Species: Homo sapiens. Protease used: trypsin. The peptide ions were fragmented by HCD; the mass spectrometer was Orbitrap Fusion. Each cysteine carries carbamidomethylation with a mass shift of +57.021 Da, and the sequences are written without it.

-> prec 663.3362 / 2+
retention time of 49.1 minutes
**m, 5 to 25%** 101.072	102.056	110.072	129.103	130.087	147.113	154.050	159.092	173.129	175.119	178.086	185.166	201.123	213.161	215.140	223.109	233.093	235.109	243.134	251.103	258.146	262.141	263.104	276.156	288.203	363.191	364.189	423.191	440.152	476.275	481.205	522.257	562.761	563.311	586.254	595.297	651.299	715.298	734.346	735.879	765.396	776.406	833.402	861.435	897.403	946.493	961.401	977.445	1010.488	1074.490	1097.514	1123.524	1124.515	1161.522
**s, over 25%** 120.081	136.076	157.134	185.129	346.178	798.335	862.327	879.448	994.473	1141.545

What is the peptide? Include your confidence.
1. AIFDNTTSLTDK, firm, 99%

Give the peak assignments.
y(1) = 147.113; y(2) = 262.141; y(3) = 363.191; y(4) = 476.275; y(5) = 563.311; y(7) = 765.396; y(8) = 879.448; y(9) = 994.473; y(10) = 1141.545; b(2) = 185.129; y(1)-H2O = 129.103; y(1)-NH3 = 130.087; y(8)-H2O = 861.435; y(9)-NH3 = 977.445; y(10)-H2O = 1123.524; y(10)-NH3 = 1124.515; y(10)-NH3(2+) = 562.761; a(2) = 157.134; internal SL-CO = 173.129; internal SL = 201.123; internal LT = 215.140; internal FD-CO = 235.109; internal FD = 263.104; imm F = 120.081